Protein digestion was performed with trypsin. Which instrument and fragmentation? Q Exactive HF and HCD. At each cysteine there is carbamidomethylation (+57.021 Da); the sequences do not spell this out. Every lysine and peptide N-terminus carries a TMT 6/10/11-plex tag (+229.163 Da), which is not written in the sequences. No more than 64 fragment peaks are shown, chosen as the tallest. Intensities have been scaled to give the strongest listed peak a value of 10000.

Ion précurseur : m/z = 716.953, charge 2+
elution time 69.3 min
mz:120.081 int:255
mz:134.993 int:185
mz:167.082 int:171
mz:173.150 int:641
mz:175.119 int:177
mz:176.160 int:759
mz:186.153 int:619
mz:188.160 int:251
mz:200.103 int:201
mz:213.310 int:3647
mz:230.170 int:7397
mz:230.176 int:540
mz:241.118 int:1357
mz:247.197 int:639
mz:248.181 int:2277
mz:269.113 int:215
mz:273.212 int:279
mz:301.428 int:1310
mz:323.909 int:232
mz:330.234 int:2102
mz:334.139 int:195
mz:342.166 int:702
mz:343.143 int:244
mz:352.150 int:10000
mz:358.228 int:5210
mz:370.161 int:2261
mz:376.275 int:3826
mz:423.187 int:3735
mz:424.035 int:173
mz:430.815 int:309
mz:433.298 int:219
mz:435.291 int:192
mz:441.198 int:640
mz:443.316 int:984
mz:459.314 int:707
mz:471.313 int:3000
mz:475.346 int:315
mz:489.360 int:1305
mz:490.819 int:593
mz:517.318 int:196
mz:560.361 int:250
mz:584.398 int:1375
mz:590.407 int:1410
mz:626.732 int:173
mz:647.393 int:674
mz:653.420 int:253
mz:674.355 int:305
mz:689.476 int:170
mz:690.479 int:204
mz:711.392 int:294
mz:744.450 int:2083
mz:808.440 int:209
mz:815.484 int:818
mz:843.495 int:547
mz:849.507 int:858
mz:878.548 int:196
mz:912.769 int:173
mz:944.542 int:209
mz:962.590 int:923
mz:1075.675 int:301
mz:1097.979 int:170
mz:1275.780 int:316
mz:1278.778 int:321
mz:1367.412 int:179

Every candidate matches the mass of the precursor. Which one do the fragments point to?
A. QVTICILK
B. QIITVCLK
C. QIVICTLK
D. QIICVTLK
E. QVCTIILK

The answer is QIICVTLK, option D. A count of matched b and y ions gives 5 for A, 9 for B, 9 for C, 12 for D and 5 for E.

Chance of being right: 0.99
Fragment annotation: 230.170 whole tag | 330.234 a1 | 358.228 b1 | 376.275 y1 | 443.316 a2 | 471.313 b2 | 489.360 y2 | 584.398 b3 | 590.407 y3 | 689.476 y4 | 843.495 b5 | 849.507 y5 | 944.542 b6 | 962.590 y6 | 1075.675 y7